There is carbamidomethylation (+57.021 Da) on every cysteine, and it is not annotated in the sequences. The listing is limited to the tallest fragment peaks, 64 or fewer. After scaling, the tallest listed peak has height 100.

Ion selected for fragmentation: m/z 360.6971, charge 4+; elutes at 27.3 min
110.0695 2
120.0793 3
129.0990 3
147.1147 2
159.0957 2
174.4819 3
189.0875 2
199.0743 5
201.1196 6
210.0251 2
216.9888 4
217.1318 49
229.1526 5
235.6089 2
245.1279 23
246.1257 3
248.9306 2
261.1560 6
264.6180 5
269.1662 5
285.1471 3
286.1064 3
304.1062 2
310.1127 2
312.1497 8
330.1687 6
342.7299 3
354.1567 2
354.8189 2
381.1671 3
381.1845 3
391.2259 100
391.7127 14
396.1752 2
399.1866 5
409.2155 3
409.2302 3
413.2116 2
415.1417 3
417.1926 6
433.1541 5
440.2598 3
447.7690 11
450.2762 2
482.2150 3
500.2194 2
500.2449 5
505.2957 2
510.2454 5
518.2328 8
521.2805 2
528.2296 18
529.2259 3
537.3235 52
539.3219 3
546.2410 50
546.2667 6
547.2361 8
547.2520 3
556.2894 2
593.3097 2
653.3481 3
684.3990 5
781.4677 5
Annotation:
y1 +K	147.1147
y3 +HR	440.2598
y4 +P	537.3235
y4^2	269.1662
y5 +F	684.3990
y6 +P	781.4677
y6^2	391.2259
y6^3	261.1560
y7^2 +I	447.7690
b2 +IS	201.1196
b3 +E	330.1687
b4 +S	417.1926
b5 +E	546.2410
y1-H2O	129.0990
b3-H2O	312.1497
b4-H2O	399.1866
b5-H2O	528.2296
int PF-CO	217.1318
int PF	245.1279
int SESE	433.1541
H immonium	110.0695
F immonium	120.0793
b5-H2O iso1	529.2259
b5 iso1	547.2361
b5 iso1	547.2520
Top candidate: ISESEIPFPHRK
Estimated confidence: highly likely
Other contenders: ISESELPFPHRK [less likely]
PTMs: none; Chemical formula: C65H102N18O19; Calculated mass: 1438.7569 Da; Explained intensity: 76%; Observed mass: 1438.759 Da; Order not fixed by the main ion series: I1-S2, H10-R11

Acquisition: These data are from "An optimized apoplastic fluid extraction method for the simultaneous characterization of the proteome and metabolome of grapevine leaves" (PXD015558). The sample comes from Vitis vinifera. Recorded for this sample: material: leaf apoplastic fluid; extract: apoplastic proteins, methanol/ammonium acetate precipitated, in-gel trypsin digest. Proteins were cut into peptides with trypsin. Instrument | TripleTOF 6600.